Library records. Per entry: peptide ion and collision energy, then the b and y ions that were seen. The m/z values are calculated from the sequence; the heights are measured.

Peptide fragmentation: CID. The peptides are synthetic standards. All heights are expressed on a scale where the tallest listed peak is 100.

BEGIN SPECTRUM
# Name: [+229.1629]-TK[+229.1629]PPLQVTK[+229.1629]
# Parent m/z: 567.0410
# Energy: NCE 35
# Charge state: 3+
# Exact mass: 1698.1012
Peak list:
239.165 (2) [y2++],
288.700 (4) [y3++],
331.218 (10) [b1],
344.742 (31) [b2++],
352.729 (2) [y4++],
376.276 (46) [y1],
393.268 (10) [b3++],
409.271 (2) [y5++],
457.797 (1) [y6++],
477.323 (64) [y2],
498.336 (100) [b5++],
506.324 (38) [y7++],
562.366 (48) [b6++],
576.392 (36) [y3],
611.900 (39) [b7++],
662.424 (22) [b8++],
684.953 (17) [y8++],
688.476 (35) [b2],
704.450 (54) [y4],
817.534 (8) [y5],
914.587 (7) [y6],
995.665 (8) [b5],
1011.640 (45) [y7],
1123.724 (3) [b6]
END SPECTRUM

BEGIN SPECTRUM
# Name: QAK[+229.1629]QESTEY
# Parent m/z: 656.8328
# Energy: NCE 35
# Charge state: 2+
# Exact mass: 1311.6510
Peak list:
311.124 (5) [y2],
343.213 (1) [b4++],
407.735 (4) [b5++],
412.171 (5) [y3],
451.251 (1) [b6++],
499.203 (8) [y4],
501.775 (18) [b7++],
557.361 (69) [b3],
566.296 (100) [b8++],
592.803 (11) [y8++],
628.246 (6) [y5],
685.419 (6) [b4],
756.305 (6) [y6],
814.462 (10) [b5],
901.494 (7) [b6],
1002.542 (7) [b7],
1113.562 (3) [y7]
END SPECTRUM

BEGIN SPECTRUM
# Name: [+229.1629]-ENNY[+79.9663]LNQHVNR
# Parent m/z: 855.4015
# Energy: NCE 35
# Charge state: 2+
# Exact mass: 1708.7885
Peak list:
289.162 (16) [y2],
327.178 (3) [y5++],
359.213 (41) [b1],
384.199 (4) [y6++],
388.230 (28) [y3],
440.741 (2) [y7++],
473.256 (24) [b2],
525.289 (54) [y4],
562.256 (3) [y8++],
587.299 (26) [b3],
619.277 (6) [y9++],
653.348 (47) [y5],
661.790 (16) [b8++],
676.299 (11) [y10++],
711.324 (32) [b9++],
767.391 (77) [y6],
768.346 (87) [b10++],
830.328 (100) [b4],
880.475 (31) [y7],
943.412 (34) [b5],
1057.455 (44) [b6],
1123.504 (21) [y8],
1185.514 (50) [b7],
1237.547 (27) [y9],
1322.573 (25) [b8],
1351.590 (48) [y10],
1421.641 (36) [b9],
1535.684 (42) [b10]
END SPECTRUM

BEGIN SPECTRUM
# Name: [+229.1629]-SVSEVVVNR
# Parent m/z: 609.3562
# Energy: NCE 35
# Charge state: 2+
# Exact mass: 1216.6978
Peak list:
175.119 (7) [y1],
289.162 (13) [y2],
317.202 (28) [b1],
388.230 (18) [y3],
416.271 (25) [b2],
487.299 (13) [y4],
503.303 (18) [b3],
586.367 (65) [y5],
632.345 (72) [b4],
715.410 (12) [y6],
731.414 (80) [b5],
802.442 (57) [y7],
830.482 (100) [b6],
901.510 (34) [y8],
929.551 (48) [b7],
1043.593 (40) [b8]
END SPECTRUM

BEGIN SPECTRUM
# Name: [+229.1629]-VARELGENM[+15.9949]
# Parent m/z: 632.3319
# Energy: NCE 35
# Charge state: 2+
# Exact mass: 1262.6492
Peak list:
329.239 (10) [b1],
468.216 (30) [y8++],
492.787 (60) [b7++],
549.809 (100) [b8++],
579.244 (10) [y5],
685.419 (10) [b4],
798.503 (10) [b5],
935.425 (20) [y8],
984.568 (10) [b7]
END SPECTRUM

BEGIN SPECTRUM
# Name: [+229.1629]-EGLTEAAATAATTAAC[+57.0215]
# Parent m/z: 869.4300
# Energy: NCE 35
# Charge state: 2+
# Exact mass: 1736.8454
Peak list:
321.123 (8) [y3],
359.213 (4) [b1],
416.234 (17) [b2],
422.170 (8) [y4],
523.218 (21) [y5],
529.318 (8) [b3],
594.255 (33) [y6],
630.366 (8) [b4],
665.292 (25) [y7],
759.409 (21) [b5],
766.340 (46) [y8],
830.446 (25) [b6],
837.377 (100) [y9],
901.483 (29) [b7],
908.414 (12) [y10],
972.520 (46) [b8],
979.451 (4) [y11],
1073.568 (46) [b9],
1108.494 (4) [y12],
1144.605 (46) [b10],
1215.642 (33) [b11],
1316.690 (21) [b12],
1417.737 (12) [b13],
1488.774 (12) [b14],
1559.811 (4) [b15]
END SPECTRUM